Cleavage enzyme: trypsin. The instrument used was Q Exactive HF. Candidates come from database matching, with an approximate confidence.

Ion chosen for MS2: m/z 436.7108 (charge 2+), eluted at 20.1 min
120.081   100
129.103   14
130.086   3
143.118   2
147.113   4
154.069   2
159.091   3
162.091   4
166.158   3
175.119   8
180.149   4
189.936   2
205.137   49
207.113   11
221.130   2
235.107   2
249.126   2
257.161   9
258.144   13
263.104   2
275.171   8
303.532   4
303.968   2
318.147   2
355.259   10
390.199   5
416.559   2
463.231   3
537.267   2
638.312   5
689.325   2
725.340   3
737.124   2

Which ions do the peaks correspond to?
ion	m/z
immonium F	120.08
y1-H2O	129.10
y1-NH3	130.09
y1	147.11
a2	207.11
b2	235.11
y2-H2O	257.16
y2-NH3	258.14
int FD	263.10
y2	275.17
b3-H2O	318.15
y3	390.20
y4	537.27
y5	638.31
y6	725.34

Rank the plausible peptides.
FSTFDQK (0.99)

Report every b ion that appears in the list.
b2.